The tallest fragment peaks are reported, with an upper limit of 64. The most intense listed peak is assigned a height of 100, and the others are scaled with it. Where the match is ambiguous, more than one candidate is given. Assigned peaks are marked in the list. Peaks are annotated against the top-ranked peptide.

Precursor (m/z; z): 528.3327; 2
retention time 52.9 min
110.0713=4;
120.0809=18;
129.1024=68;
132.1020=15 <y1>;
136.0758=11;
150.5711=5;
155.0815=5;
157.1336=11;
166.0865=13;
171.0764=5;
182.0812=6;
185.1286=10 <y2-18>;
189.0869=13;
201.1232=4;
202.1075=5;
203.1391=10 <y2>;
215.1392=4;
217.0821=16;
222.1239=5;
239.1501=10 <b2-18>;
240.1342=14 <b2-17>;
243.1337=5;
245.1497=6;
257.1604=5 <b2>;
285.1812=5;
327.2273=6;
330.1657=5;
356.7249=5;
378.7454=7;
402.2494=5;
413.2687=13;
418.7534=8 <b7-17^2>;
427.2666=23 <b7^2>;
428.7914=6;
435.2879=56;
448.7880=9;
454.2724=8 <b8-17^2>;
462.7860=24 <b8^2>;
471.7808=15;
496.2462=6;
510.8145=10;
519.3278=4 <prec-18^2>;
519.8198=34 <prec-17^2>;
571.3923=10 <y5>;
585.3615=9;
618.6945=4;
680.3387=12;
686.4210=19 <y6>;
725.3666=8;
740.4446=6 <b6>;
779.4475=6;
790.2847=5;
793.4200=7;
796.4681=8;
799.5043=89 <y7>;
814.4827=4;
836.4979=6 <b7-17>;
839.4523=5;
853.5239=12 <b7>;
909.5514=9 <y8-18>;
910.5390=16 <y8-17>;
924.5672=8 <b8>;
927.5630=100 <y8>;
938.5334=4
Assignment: KQIDRVLAL
Probability correct: 99%
Other contenders: none found
Mods: none | Chemical formula: C47H86N14O13 | Theoretical neutral mass: 1054.6499 Da | Explained intensity: 51% | Bonds covered: 7 of 8 | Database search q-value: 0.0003 | Protein match: Hexokinase HKDC1 (HKDC1, Q2TB90) | Position in protein: 468-476 | Protein's organism: Homo sapiens | Order not fixed by the main ion series: R5-V6

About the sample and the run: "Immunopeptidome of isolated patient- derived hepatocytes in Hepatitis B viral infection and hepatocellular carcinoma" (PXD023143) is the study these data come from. The sample comes from Homo sapiens. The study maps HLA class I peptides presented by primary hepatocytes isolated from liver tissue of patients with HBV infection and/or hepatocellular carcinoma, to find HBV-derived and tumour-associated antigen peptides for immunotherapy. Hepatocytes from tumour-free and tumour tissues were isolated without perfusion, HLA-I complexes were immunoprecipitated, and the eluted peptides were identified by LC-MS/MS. The sample: extract: HLA-I bound peptides (immunoprecipitation). Which protease was used? None; the peptides were measured undigested. Run on Orbitrap Fusion Lumos, fragmented with HCD.